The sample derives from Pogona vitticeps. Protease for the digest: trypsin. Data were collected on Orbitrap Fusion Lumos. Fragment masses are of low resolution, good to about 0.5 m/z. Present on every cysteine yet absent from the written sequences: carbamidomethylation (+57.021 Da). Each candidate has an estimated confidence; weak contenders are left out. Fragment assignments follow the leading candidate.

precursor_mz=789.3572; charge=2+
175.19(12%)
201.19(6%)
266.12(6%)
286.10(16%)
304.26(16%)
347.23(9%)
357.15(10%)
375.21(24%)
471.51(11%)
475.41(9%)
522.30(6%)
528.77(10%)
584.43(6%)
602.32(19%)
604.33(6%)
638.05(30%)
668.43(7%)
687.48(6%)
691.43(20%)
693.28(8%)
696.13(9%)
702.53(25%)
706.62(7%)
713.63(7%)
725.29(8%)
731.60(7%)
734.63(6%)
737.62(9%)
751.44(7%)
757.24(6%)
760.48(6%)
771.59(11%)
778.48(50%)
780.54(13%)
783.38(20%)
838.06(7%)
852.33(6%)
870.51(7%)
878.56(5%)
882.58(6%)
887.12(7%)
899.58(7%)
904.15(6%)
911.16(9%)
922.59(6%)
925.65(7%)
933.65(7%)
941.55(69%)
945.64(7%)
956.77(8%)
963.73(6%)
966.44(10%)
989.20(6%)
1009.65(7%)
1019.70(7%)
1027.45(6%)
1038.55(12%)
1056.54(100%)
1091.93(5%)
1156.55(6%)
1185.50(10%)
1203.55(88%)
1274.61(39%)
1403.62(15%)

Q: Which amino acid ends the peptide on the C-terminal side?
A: Arginine, symbol R.

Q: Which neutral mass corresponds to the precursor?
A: Subtract 1.00728 from the m/z and multiply the result by 2: 1576.700 Da.

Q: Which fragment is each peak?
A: 347.23: y3, 475.41: y4, 604.33: y5, 691.43: y6, 778.48: y7, 941.55: y8, 471.51: y8^2, 1056.54: y9, 528.77: y9^2, 1203.55: y10, 602.32: y10^2, 1274.61: y11, 638.05: y11^2, 304.26: b3, 375.21: b4, 522.30: b5, 760.48: y7-H2O, 1038.55: y9-H2O, 286.10: b3-H2O, 357.15: b4-H2O, 783.38: b7-NH3, 175.19: y1 or b2, 702.53: y12^2 or b13^2, 1403.62: b13 or y12, 780.54: precursor-H2O^2

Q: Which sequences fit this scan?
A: SSEAFDYSSEKATR
Est. probability: 99%
Other candidates: none in contention

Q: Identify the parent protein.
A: Microtubule-associated protein 1B (MAP1B, A0A6J0TBL4), residues 1923 to 1936.